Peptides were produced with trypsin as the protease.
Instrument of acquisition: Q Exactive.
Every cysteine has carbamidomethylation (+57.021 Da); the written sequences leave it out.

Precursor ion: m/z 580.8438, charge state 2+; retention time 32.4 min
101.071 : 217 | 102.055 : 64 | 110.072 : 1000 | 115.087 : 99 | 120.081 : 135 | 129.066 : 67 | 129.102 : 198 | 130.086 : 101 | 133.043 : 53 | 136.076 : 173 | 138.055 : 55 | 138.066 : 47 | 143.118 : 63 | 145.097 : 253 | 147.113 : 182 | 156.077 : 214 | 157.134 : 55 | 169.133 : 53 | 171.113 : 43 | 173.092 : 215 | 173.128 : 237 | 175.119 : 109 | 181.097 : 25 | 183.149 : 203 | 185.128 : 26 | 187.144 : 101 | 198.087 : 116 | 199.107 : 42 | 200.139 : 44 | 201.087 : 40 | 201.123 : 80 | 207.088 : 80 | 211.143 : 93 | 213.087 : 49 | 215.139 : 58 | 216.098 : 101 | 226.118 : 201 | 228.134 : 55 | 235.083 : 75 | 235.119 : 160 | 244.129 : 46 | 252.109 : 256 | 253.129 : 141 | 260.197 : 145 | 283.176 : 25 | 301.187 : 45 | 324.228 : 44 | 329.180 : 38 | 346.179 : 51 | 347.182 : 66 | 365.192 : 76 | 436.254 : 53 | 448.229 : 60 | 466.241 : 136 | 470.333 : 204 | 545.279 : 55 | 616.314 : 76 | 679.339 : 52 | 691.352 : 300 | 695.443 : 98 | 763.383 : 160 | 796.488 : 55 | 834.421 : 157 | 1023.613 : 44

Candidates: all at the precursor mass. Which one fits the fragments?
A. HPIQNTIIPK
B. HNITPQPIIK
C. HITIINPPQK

B
b and y ions matched in the spectrum: 6 for A, 11 for B and 2 for C.

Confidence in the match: 99%
Explained peaks:
110.072	immonium H
691.352	b6
252.109	b2
101.071	immonium Q
470.333	y4
129.102	y1-H2O
147.113	y1
260.197	y2
466.241	b4
130.086	y1-NH3
695.443	y6
365.192	b3
235.083	b2-NH3
347.182	b3-H2O
448.229	b4-H2O
796.488	y7
545.279	b5-H2O
436.254	internal PQPI
346.179	b6²⁺
324.228	internal PII
1023.613	y9
329.180	internal NIT